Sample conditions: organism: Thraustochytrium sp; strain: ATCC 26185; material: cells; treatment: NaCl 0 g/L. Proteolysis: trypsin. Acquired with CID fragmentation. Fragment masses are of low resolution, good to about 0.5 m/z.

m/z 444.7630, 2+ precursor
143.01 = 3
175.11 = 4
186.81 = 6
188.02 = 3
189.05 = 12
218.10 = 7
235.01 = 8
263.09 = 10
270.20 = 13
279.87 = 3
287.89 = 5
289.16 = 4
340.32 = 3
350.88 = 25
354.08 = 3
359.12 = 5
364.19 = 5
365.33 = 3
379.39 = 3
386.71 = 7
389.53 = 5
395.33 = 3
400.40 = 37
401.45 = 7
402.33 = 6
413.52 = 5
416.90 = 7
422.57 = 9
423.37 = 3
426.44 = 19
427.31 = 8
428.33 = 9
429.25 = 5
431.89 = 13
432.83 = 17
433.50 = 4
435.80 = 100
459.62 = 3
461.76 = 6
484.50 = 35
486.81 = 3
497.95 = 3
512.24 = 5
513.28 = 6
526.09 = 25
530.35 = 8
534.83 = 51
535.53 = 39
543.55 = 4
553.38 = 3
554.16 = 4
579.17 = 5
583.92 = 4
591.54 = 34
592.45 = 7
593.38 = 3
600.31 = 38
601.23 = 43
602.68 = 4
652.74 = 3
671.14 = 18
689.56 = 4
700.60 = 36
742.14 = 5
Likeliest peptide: STVAQIAAK (very high, 99%)
PTMs: none | Bond coverage: 5 of 8 | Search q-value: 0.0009 | Measured neutral mass: 887.511 Da | Order taken from the database: S1-T2, Q5-I6, A8-K9
Explained peaks: 189.05 is b2 | 218.10 is y2 | 270.20 is b3-H2O | 289.16 is y3 | 350.88 is y7^2 | 359.12 is b4 | 435.80 is precursor-H2O^2 | 513.28 is y5-NH3 | 530.35 is y5 | 600.31 is b6 | 601.23 is y6 | 671.14 is b7 | 700.60 is y7